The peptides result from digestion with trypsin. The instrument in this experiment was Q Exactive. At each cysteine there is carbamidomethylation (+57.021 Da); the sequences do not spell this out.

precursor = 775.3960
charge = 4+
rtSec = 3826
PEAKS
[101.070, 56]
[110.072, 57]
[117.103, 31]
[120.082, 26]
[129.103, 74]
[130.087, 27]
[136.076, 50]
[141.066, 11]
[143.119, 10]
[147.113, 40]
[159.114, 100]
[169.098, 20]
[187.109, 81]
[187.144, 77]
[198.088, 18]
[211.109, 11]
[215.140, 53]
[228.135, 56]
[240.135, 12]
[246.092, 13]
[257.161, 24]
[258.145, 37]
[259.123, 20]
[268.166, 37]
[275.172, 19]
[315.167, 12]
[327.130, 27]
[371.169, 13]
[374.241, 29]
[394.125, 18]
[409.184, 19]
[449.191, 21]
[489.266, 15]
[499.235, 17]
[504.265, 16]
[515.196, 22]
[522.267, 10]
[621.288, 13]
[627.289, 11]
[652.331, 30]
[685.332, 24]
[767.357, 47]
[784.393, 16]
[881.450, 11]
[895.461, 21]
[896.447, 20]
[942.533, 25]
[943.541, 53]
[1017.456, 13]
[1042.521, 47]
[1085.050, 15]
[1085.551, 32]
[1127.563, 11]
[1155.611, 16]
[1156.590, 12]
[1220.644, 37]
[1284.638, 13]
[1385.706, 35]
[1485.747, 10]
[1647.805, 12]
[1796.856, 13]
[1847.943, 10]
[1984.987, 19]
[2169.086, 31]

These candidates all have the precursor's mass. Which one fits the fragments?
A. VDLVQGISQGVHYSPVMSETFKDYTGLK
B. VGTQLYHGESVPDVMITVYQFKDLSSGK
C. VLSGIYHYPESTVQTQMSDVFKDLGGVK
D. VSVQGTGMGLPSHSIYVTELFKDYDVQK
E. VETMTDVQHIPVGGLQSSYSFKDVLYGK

D, which is VSVQGTGMGLPSHSIYVTELFKDYDVQK. Matched ions (b and y): 2 for A, 2 for B, 1 for C, 17 for D and 2 for E.

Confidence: 99%
Fragment assignments: 101.070 = immonium Q, 110.072 = immonium H, 120.082 = immonium F, 129.103 = y1-H2O, 130.087 = y1-NH3, 136.076 = immonium Y, 147.113 = y1, 159.114 = a2, 169.098 = b2-H2O, 187.109 = b2, 228.135 = internal VQ, 246.092 = internal GMG, 257.161 = y2-H2O, 258.145 = y2-NH3, 268.166 = b3-H2O, 275.172 = y2, 315.167 = internal SVQ, 374.241 = y3, 394.125 = internal DYD, 409.184 = internal PSHS, 489.266 = y4, 522.267 = internal PSHSI, 652.331 = y5, 685.332 = internal PSHSIY, 767.357 = y6, 895.461 = y7, 1042.521 = y8, 1085.050 = y18²⁺, 1085.551 = y18²⁺ iso1, 1155.611 = y9, 1284.638 = y10, 1385.706 = y11, 1647.805 = y13, 1847.943 = y15, 1984.987 = y16, 2169.086 = y18